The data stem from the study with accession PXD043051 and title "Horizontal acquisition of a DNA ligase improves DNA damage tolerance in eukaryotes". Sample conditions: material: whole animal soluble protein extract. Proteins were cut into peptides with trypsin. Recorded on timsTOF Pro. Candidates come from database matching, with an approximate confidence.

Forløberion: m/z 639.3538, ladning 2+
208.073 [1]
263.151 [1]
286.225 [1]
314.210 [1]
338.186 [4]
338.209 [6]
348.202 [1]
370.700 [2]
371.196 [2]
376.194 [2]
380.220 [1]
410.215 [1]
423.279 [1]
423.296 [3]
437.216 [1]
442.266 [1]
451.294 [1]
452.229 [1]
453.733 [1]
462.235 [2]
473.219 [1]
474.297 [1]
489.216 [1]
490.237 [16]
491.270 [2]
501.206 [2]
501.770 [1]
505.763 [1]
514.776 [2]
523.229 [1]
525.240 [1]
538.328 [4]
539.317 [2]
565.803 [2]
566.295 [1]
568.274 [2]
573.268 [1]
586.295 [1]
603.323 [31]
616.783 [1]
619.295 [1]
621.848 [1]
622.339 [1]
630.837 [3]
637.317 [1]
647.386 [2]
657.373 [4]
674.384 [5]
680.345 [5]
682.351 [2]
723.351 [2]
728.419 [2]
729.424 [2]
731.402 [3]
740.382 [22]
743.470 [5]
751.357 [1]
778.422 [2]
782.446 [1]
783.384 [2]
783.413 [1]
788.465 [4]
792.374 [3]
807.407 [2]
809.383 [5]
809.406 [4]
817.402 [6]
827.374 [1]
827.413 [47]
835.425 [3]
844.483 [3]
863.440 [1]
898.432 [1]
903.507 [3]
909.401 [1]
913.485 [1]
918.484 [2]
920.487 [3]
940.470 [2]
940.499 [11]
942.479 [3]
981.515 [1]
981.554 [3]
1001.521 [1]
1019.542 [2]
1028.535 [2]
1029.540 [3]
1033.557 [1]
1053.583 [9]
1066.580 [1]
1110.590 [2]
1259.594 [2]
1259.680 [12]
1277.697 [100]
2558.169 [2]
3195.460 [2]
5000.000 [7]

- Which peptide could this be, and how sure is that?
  {"[-17.0265]-QILLSHLNSNR": "near certain"}

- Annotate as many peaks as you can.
  314.210 is internal LLS | 338.186 is internal LSH | 338.209 is b3 | 370.700 is y6++ | 376.194 is y3 | 423.296 is a4 | 451.294 is b4 | 452.229 is internal SHLN | 462.235 is y8-NH3++ | 490.237 is y4 | 538.328 is b5 | 586.295 is y5-NH3 | 603.323 is y5 | 630.837 is parent-NH3++ | 657.373 is b6-H2O | 723.351 is y6-NH3 | 740.382 is y6 | 788.465 is b7 | 809.406 is y7-H2O | 827.413 is y7 | 940.499 is y8 | 1053.583 is y9 | 1277.697 is parent

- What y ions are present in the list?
  y3, y4, y5, y6, y7, y8 and y9.